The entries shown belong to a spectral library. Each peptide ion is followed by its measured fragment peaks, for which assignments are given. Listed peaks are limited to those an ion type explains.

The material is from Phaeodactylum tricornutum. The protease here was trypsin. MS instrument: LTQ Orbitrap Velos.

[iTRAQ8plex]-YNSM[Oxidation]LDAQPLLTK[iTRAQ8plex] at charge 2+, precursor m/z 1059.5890
101.07	9	Imm-Q
305.21	39	cleaved tag
324.23	18	int. PLL
440.28	39	a1
451.32	66	y1
468.27	90	b1
552.36	69	y2
554.32	13	a2
582.32	63	b2
641.36	18	a3
651.34	11	b3-H2O
665.45	43	y3
669.35	43	b3
752.38	41	b4-CH4SO
816.38	24	b4
865.47	14	b5-CH4SO
875.59	100	y5
980.49	84	b6-CH4SO
1044.49	33	b6
1051.54	51	b7-CH4SO
1179.59	68	b8-CH4SO
1243.58	22	b8
Conf.: confident, 99%

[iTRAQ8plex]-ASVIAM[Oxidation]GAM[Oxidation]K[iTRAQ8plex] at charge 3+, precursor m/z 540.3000
205.06	7	int. M[Oxidation]G
219.08	5	int. AM[Oxidation]
276.10	14	int. AM[Oxidation]G
299.68	18	y2²⁺
305.21	10	cleaved tag
335.20	9	y3²⁺
363.71	15	y4²⁺
376.25	7	b1
405.23	7	y5-CH4SO²⁺
437.23	41	y5²⁺
440.75	5	y6-CH4SO²⁺
451.32	43	y1
463.28	7	b2
472.74	32	y6²⁺
518.97	100	parent-CH4SO³⁺
529.28	7	y7²⁺
534.31	15	parent-H2O³⁺
544.34	5	b3-H2O
562.35	55	b3
598.35	59	y2
669.39	12	y3
675.43	59	b4
726.41	56	y4
746.47	52	b5
809.45	5	y5-CH4SO
873.45	22	y5
893.51	16	b6
944.48	19	y6
950.52	9	b7
1021.55	6	b8
Conf.: probable, 90%

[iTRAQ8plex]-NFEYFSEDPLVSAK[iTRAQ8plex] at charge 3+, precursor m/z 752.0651
102.06	7	Imm-E
136.08	26	Imm-Y
183.15	25	int. PL-CO
185.09	6	int. DP-CO
211.14	26	int. PL
213.09	5	int. DP
305.21	16	cleaved tag
310.21	8	int. PLV
326.17	7	int. DPL
332.11	19	int. SED
419.25	16	b1
451.32	59	y1
459.80	11	y6²⁺
479.18	9	int. FSED
522.35	31	y2
566.32	10	b2
609.38	100	y3
695.36	45	b3
708.45	48	y4
821.54	10	y5
858.42	53	b4
918.59	20	y6
1005.50	31	b5
1033.61	4	y7
1074.52	6	b6-H2O
1092.53	8	b6
1221.57	10	b7
1318.60	4	b8-H2O
1319.58	6	b8-NH3
1336.59	70	b8
1546.72	4	b10
Conf.: confident, 99%

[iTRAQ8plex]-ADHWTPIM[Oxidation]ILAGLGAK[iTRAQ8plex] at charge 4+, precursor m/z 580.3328
101.07	2	int. AG-CO
129.07	2	int. AG
143.12	5	int. GL-CO
171.11	4	int. GL
242.15	3	int. LAG
261.68	3	y2²⁺
290.19	2	y3²⁺
305.21	4	cleaved tag
346.73	3	y4²⁺
358.18	7	int. PIM[Oxidation]
375.24	2	y5²⁺
376.25	2	b1
451.32	35	y1
458.23	10	b5²⁺
471.26	3	int. PIM[Oxidation]I
491.27	3	b2
506.76	3	b6²⁺
522.35	19	y2
561.37	4	y3-H2O
563.30	29	b7²⁺
627.82	3	b8-H2O²⁺
636.82	100	b8²⁺
692.46	6	y4
693.36	74	b9²⁺
749.48	22	y5
749.90	16	b10²⁺
785.42	9	b11²⁺
813.93	15	b12²⁺
820.52	17	y6
897.45	2	b5-H2O
915.46	12	b5
1125.60	2	b7
Conf.: confident, 99%